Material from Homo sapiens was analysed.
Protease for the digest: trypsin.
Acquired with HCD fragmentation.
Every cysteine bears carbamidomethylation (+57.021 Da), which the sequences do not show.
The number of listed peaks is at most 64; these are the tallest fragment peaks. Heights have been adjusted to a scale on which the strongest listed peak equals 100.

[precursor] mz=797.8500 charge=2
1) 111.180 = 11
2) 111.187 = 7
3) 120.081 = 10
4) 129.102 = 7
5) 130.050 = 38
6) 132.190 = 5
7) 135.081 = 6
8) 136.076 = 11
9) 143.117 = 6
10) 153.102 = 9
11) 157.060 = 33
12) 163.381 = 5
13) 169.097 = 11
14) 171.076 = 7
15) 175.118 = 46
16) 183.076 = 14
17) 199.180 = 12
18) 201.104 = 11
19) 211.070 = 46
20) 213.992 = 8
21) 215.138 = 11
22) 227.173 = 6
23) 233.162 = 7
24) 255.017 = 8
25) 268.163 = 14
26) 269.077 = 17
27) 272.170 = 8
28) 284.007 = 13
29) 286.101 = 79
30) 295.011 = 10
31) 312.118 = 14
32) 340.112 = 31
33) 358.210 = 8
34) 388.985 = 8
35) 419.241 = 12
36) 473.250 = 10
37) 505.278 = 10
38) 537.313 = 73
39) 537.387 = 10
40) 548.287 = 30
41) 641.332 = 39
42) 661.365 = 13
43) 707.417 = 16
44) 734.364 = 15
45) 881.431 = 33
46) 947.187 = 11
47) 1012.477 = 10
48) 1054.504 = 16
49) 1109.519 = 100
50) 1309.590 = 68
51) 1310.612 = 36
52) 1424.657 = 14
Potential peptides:
1. [Acetyl]-QDAEPMFWEIMR (0.99)
Modifications: acetylation on the N-terminus | Intensity explained: 45% | Bonds covered: 9 of 11 | Organism: Homo sapiens | Order not fixed by the main ion series: A3-E4, I10-M11
Peak assignments: 120.08 = immonium F, 171.08 = b1, 175.12 = y1, 269.08 = b2-NH3, 286.10 = b2, 340.11 = b3-NH3, 419.24 = y3, 548.29 = y4, 734.36 = y5, 881.43 = y6, 1012.48 = y7, 1109.52 = y8, 1309.59 = y10, 1424.66 = y11